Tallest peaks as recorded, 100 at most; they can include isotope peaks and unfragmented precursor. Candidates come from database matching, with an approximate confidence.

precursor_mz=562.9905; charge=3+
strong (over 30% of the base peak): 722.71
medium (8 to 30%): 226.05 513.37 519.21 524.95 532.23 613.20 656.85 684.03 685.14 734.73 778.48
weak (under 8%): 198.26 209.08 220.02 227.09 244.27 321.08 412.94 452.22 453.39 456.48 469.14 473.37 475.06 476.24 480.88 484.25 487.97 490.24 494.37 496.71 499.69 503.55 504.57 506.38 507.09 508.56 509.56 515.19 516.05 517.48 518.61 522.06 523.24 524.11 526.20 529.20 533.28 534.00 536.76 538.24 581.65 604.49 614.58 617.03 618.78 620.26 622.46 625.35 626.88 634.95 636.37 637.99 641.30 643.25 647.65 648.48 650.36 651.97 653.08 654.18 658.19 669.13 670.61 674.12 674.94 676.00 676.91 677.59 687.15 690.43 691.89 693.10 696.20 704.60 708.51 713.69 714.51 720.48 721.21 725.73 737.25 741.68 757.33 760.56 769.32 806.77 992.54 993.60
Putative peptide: DKPAGVKKKIAVMTSGG
Certainty: 99%
Modified residues: none | Formula: C73H131N21O22S | Backbone bonds with an ion: 3 of 16 | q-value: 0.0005 | Protein match: ATP-dependent 6-phosphofructokinase (pfk1, O42938) | Observed mass: 1685.950 Da | Residues whose order the peaks leave open: D1-K2, P3-M13, S15-G17
Explained peaks:
220.02,y3
226.05,b2-18
244.27,b2
321.08,y4
519.21,b15^3+ or y16-17^3+
684.03,b13^2+
722.71,y15^2+
734.73,b14^2+

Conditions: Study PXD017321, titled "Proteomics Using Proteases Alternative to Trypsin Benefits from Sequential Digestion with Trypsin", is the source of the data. In terms of species, the sample is from Schizosaccharomyces pombe OY26. The study compares proteases alternative to trypsin (elastase, AspN, GluC, chymotrypsin, proteinase K), alone or in sequential digestion with trypsin, for protein identification and sequence coverage in fission yeast whole cell lysates. The runs deposited here are replicate digests of one lysate with AspN or GluC. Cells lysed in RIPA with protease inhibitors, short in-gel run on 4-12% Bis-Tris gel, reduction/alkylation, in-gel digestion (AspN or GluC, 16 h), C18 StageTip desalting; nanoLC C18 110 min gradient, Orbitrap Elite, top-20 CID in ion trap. The sample: strain: oy26; material: whole cell lysate; extract: in-gel digest with AspN. Digestion protease: Asp-N. The instrument was LTQ Orbitrap Elite, and the fragmentation method was CID. Expect fragment mass errors of up to 0.5 m/z.